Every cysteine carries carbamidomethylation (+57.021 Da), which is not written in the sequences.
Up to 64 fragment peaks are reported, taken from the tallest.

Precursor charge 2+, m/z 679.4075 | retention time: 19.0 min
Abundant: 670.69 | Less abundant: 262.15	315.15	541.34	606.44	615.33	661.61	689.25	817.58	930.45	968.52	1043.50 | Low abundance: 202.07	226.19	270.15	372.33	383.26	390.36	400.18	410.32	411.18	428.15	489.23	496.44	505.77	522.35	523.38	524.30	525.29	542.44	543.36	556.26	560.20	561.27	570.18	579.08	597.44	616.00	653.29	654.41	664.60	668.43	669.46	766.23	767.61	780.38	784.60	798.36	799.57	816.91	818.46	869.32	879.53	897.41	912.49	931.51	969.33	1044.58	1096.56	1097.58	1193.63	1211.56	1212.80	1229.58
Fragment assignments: b2 = 202.07, y2 = 262.15, b3 = 315.15, b4-NH3 = 411.18, b4 = 428.15, y4 = 489.23, y9 2+ = 522.35, b5-NH3 = 524.30, b5 = 541.34, b5 isotope = 542.44, y5 = 560.20, y5 isotope = 561.27, y10 2+ = 579.08, b11 2+ = 606.44, b6 = 669.46, prec-H2O 2+ = 670.69, y6 = 689.25, b7-H2O = 780.38, b7 = 798.36, y7 = 817.58, y7 isotope = 818.46, b8 = 869.32, y8-H2O = 912.49, y8 = 930.45, y8 isotope = 931.51, b9 = 968.52, b9 isotope = 969.33, y9 = 1043.50, y9 isotope = 1044.58, b10 = 1096.56, b10 isotope = 1097.58, b11-H2O = 1193.63, b11 = 1211.56
Top candidate: SNLLLKEAVKDK (confident)
Modified residues: none
Theoretical neutral mass: 1356.7977 Da
Precursor mass error: +2.0 ppm
Explained intensity: 74%
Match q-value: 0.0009
Organism: Lactiplantibacillus plantarum
Stretches of unproven order: S1-N2

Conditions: This sample is of Lactiplantibacillus plantarum WCFS1 origin. Culture supernatant proteins TCA-precipitated, SDS-PAGE, five gel slices per sample, in-gel trypsin digestion, C18 cleanup, nanoLC (EASY-nLC) on LTQ Orbitrap XL, label-free quantitation. Sample details: strain: WCFS1; material: culture supernatant proteins; medium: chemically defined medium; extract: TCA precipitation, SDS-PAGE gel slices; genotype: lgt deletion mutant; fraction: gel slice 5. Cleavage enzyme: trypsin. Fragmentation method: CID. Expect fragment mass errors of up to 0.5 m/z.